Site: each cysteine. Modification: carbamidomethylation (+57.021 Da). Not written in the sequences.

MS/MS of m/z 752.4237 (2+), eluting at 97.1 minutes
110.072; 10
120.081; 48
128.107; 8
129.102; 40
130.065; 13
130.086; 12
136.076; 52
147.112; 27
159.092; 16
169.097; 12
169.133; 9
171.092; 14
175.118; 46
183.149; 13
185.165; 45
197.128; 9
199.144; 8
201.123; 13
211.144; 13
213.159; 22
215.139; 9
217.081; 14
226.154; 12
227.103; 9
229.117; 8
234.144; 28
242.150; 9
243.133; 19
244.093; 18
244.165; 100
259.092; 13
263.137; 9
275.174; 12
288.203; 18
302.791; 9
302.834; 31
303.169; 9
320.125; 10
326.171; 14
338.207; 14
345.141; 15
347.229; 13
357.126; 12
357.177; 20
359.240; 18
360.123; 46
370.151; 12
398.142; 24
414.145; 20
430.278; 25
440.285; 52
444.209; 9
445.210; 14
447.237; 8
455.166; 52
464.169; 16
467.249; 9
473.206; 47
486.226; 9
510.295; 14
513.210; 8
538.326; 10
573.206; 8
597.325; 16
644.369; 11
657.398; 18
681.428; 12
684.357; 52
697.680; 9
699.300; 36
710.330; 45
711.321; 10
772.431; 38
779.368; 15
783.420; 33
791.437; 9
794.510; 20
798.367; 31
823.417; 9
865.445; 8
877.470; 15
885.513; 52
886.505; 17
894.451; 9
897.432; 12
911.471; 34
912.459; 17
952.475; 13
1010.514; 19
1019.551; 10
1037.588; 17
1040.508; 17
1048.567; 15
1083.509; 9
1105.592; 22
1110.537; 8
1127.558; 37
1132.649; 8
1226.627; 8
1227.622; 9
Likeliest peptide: (-17.03)-QILENELQIPVPK (confident)
PTMs: cyclisation to pyroglutamate on the N-terminus; Theoretical neutral mass: 1502.8344 Da; Mass error: -1.1 ppm; Explained intensity: 20%; From protein: FAS-associated factor 1 (Faf1, P54731); Protein positions: 126-138; Taxon: Mus musculus; Neutral mass: 1502.833 Da
Assignments: y1-H2O+ = 129.102; y1-NH3+ = 130.086; y1+ = 147.112; a2+ = 197.128; y2-H2O+ = 226.154; y2+ = 244.165; b3+ = 338.207; y4+ = 440.285; b4+ = 467.249; y9-H2O++ = 510.295; y6+ = 681.428; b6+ = 710.330; y7+ = 794.510; b7+ = 823.417; y9+ = 1037.588

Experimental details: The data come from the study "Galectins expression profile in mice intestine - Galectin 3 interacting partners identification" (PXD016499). The sample was obtained from Mus musculus. The study asks whether glycolipid- and galectin-driven (GL-Lect) endocytosis operates in mouse intestinal enterocytes. Galectins in jejunum enterocyte lysates were enriched with lactose beads and identified by MS. His-tagged galectin-3 bound to jejunum (versus PBS alone) was pulled down with Ni-NTA to identify its binding partners. Recorded for this sample: strain: C57BL/6; material: jejunum enterocytes. Proteolysis was carried out with trypsin. Fragmentation was done with HCD.